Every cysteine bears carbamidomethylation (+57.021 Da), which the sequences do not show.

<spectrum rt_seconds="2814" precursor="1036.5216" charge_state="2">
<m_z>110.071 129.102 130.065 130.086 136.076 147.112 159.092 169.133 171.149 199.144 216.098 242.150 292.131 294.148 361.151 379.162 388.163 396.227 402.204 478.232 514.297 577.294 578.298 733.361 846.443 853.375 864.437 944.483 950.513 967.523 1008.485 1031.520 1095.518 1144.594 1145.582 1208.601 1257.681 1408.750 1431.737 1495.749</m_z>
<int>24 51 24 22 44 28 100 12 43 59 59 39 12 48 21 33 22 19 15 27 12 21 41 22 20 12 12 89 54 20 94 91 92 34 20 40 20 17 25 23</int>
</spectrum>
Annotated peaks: y1 147.112 | y2 294.148 | y5 578.298 | y9 1008.485 | y10 1095.518 | y11 1208.601 | y14 1495.749 | b2 199.144 | b5 577.294 | b8 864.437 | y1-H2O 129.102 | y1-NH3 130.086 | y5-CH4SO 514.297 | y9-CH4SO 944.483 | y10-CH4SO 1031.520 | y12-CH4SO 1257.681 | b4-H2O 396.227 | b8-H2O 846.443 | b11-NH3 1144.594 | a2 171.149 | internal SQ 216.098 | internal QY 292.131 | internal SQY-H2O 361.151 | internal SQY 379.162 | internal VSQY 478.232 | imm(Y) 136.076
Possible identities:
#1 VVSQYSSLLSPM[+15.9949]SVNAVM[+15.9949]K 90%
Modified residues: oxidation on M12 and oxidation on M18
Chemical formula: C89H150N22O30S2
Calculated monoisotopic mass: 2071.0330 Da
Precursor error: -2.1 ppm
Bond coverage: 8 of 18
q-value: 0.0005
Neutral mass: 2071.029 Da

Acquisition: The sample is from Homo sapiens. Conditions of this sample: strain: HEK293T; material: cells; genotype: overexpression of Flag-CaMKK2; treatment: pull-down with bait Flag-CaMKK2; extract: anti-Flag immunoprecipitate. Digestion: trypsin. The measurements used Q Exactive as the mass spectrometer and HCD for fragmentation.